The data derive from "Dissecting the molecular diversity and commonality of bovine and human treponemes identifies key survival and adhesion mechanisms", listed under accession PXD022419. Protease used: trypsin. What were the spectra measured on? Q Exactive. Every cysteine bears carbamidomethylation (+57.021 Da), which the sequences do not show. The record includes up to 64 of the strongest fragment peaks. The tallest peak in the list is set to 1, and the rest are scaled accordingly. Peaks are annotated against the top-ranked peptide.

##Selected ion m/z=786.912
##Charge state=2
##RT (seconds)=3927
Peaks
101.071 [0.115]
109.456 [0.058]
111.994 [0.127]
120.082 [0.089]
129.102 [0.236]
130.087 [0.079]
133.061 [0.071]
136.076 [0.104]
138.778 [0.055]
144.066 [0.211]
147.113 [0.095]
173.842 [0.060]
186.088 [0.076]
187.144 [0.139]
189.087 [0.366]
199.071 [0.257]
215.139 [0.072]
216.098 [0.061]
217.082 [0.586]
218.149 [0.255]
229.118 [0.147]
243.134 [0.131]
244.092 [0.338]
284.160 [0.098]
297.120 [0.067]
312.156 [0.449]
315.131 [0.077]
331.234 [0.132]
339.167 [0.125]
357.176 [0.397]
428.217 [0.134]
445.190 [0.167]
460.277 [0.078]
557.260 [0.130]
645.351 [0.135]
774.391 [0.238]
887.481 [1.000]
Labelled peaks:
y1	147.113
y2	218.149
y3	331.234
y4	460.277
y6	645.351
y7	774.391
y8	887.481
b2	217.082
b4	445.190
y1-H2O	129.102
y1-NH3	130.087
b2-H2O	199.071
b3-H2O	312.156
a2	189.087
internal NA	186.088
internal TL-CO	187.144
internal TL	215.139
internal DQ-CO	216.098
internal LD	229.118
internal IE	243.134
internal DQ	244.092
internal ENA-H2O	297.120
internal ENA	315.131
internal LDQ	357.176
imm(Q)	101.071
Proposed sequence: DTLDQIIENAEIAK
Certainty: secure
Modified residues: none | Elemental formula: C67H113N17O26 | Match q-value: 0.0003 | Residues the ladder does not order: D1-T2, L3-D4, Q5-I6, N9-A10